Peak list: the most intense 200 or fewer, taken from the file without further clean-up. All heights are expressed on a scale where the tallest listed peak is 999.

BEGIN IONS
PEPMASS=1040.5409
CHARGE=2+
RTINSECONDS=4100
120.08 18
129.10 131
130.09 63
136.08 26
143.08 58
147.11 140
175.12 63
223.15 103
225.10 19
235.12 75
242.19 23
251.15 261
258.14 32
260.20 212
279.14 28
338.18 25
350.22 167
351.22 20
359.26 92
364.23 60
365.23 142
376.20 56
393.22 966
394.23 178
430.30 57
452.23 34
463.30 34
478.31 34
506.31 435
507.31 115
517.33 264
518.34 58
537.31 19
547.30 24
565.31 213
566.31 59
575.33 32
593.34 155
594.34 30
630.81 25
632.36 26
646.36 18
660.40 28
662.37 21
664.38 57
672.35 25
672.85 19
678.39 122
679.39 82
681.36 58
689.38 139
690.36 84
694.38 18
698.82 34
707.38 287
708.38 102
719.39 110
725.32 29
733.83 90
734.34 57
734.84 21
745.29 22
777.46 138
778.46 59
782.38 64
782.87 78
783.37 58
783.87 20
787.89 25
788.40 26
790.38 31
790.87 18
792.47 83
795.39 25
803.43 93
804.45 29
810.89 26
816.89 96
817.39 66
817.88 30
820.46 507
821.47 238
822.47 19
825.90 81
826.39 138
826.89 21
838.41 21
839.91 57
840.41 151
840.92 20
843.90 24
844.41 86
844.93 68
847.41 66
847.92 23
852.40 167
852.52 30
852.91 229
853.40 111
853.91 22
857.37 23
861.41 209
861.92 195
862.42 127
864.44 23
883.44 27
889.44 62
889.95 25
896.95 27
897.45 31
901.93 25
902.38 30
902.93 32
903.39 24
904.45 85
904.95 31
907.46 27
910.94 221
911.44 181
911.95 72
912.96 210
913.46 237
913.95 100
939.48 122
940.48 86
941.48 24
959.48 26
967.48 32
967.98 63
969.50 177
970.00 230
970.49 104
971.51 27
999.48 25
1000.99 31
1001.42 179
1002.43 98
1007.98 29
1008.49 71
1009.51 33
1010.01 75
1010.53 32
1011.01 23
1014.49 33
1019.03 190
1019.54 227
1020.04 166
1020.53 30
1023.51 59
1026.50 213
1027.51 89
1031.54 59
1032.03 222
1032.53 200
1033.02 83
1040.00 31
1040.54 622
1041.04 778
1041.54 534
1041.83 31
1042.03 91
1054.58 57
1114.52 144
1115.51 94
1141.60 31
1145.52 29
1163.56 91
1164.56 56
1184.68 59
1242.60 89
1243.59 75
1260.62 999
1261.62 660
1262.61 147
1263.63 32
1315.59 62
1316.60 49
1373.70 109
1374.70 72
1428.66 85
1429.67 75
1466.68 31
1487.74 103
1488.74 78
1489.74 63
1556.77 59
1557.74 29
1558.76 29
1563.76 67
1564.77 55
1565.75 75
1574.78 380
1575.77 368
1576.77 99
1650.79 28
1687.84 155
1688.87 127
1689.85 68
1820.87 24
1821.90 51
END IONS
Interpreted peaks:
ion	m/z
y1	147.11
y2	260.20
y3	359.26
y4	430.30
y5	517.33
y6	632.36
y7	719.39
y9	939.48
y10	1026.50
y11	1163.56
y12	1260.62
y12++	630.81
y13	1373.70
y14	1487.74
y15	1574.78
y15++	787.89
y16	1687.84
y17++	912.96
y18++	969.50
b1	143.08
b3	393.22
b4	506.31
b5	593.34
b6	707.38
b7	820.46
b9	1054.58
b10	1141.60
b12++	681.36
b14	1563.76
b14++	782.38
b15	1650.79
b15++	825.90
b16++	861.41
b17	1820.87
b17++	910.94
b18++	967.48
y1-H2O	129.10
y1-NH3	130.09
y2-H2O	242.19
y8-H2O	864.44
y10-H2O	1008.49
y12-H2O	1242.60
y15-H2O	1556.77
y15-NH3	1557.74
y17-NH3++	904.45
b5-H2O	575.33
b6-H2O	689.38
b6-NH3	690.36
b7-NH3	803.43
b12-H2O++	672.35
b15-H2O++	816.89
b16-H2O++	852.40
b16-NH3++	852.91
b17-H2O++	901.93
a3	365.23
a4	478.31
a6	679.39
a7	792.47
precursor-H2O++	1031.54
precursor-NH3++	1032.03
precursor++	1040.54
int. IH-CO	223.15
int. HS	225.10
int. PH	235.12
int. IH	251.15
int. SAV	258.14
int. HLS	338.18
int. IHL	364.23
int. HLSN	452.23
Imm-Y	136.08
b3 isotope	394.23
b4 isotope	507.31
y5 isotope	518.34
b5 isotope	594.34
b12-H2O++ isotope	672.85
b6 isotope	708.38
b14++ isotope	782.87
b14++ 2nd isotope	783.37
b14++ 3rd isotope	783.87
b15-H2O++ isotope	817.39
b7 isotope	821.47
b7 2nd isotope	822.47
b15++ isotope	826.39
b15++ 2nd isotope	826.89
b16++ isotope	861.92
b16++ 2nd isotope	862.42
y17-NH3++ isotope	904.95
b17++ isotope	911.44
y17++ isotope	913.46
b18++ isotope	967.98
y18++ isotope	970.00
y18++ 2nd isotope	970.49
y10 isotope	1027.51
precursor-NH3++ isotope	1032.53
precursor++ isotope	1041.04
precursor++ 2nd isotope	1041.54
precursor++ 3rd isotope	1042.03
y11 isotope	1164.56
y12 isotope	1261.62
y13 isotope	1374.70
y14 isotope	1488.74
y14 2nd isotope	1489.74
b14 isotope	1564.77
y15 isotope	1575.77
y15 2nd isotope	1576.77
Matches:
- [Carbamyl]-VIHLSNLPHSGYSDSAVLK - 99%
Modifications: carbamylation on the N-terminus; Monoisotopic mass: 2079.0749 Da; Error: -3.7 ppm; Matched intensity: 74%; Organism: Homo sapiens

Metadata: The specimen is from Homo sapiens. Sample conditions: run type: fraction series; strain: HEK293; material: cells; dose: 1 mg peptide; fraction: 04. Protein digestion was performed with trypsin. Fragmentation: HCD.